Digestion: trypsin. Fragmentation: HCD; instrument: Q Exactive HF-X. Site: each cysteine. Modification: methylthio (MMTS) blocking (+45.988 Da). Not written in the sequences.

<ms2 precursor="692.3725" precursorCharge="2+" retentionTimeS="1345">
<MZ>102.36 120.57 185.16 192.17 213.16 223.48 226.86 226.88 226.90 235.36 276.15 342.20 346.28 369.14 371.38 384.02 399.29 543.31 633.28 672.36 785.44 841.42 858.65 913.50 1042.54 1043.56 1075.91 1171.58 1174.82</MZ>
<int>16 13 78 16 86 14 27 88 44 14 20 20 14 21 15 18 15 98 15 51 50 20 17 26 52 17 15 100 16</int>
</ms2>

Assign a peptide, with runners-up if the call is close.
1. VIEEQLEPAVEK [0.99]

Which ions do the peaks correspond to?
185.16 is a(2), 213.16 is b(2), 276.15 is y(2), 342.20 is b(3), 543.31 is y(5), 672.36 is y(6), 785.44 is y(7), 841.42 is b(7), 913.50 is y(8), 1042.54 is y(9), 1171.58 is y(10)

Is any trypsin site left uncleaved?
No missed cleavages.

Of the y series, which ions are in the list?
y2, y5, y6, y7, y8, y9 and y10.